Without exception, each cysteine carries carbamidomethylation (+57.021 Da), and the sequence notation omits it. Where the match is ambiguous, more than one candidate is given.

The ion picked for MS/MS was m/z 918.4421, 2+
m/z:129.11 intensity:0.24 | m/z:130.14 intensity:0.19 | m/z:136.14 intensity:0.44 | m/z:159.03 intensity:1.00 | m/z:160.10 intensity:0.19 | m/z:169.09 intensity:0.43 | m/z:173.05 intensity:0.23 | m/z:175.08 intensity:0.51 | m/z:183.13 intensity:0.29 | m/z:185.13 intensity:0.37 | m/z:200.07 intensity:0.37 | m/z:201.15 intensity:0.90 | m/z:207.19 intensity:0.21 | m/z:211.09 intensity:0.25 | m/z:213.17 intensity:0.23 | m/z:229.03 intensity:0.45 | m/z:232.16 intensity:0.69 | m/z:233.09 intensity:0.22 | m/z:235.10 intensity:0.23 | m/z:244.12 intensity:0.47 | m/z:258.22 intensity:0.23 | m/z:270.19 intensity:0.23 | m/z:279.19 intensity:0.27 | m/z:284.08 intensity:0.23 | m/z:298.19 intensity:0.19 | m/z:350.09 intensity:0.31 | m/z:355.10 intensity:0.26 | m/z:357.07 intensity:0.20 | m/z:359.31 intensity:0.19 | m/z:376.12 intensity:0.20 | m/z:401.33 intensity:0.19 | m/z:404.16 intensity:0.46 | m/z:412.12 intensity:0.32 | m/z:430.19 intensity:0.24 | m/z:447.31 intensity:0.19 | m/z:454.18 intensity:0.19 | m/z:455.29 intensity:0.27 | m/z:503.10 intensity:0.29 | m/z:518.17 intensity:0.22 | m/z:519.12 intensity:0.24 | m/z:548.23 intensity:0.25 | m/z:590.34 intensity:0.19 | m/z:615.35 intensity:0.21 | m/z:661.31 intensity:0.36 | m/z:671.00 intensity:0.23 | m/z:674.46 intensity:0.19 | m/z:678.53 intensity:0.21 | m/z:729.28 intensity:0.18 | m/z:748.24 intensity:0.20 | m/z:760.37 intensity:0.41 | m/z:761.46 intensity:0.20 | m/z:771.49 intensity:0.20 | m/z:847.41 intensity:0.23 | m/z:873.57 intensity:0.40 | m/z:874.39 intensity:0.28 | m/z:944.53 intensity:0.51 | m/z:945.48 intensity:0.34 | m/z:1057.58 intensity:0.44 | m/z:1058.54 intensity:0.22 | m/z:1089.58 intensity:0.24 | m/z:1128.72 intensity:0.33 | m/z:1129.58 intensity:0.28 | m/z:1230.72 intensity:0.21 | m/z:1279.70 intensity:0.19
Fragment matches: 136.14 Y immonium; 175.08 y1; 207.19 a2; 232.16 y2; 235.10 b2; 350.09 b3; 404.16 y4; 518.17 b5-18; 519.12 y5; 590.34 y6; 615.35 y13^2; 661.31 y7; 760.37 y8; 761.46 y8 13C; 873.57 y9; 944.53 y10; 945.48 y10 13C; 1057.58 y11; 1128.72 y12; 1129.58 y12 13C
Possible peptides:
  AYDADATALAIVAADGDGR 99%
Molecular formula: C77H122N22O30
Calculated monoisotopic mass: 1834.8697 Da
Precursor error: -0.0 ppm
Organism: Mycolicibacterium smegmatis
Order not shown by the fragments: A1-Y2, A4-A6, G16-D17

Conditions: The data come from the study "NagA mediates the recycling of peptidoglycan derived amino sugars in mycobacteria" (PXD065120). The sample is from Mycolicibacterium smegmatis. Recorded for this sample: material: whole cells; medium: Middlebrook 7H9; time: mid-exponential phase (OD600 0.8); genotype: nagA deletion mutant. Peptides were generated by digestion with trypsin. Instrument = Orbitrap Fusion. MS2 resolution: low (0.5 m/z tolerance).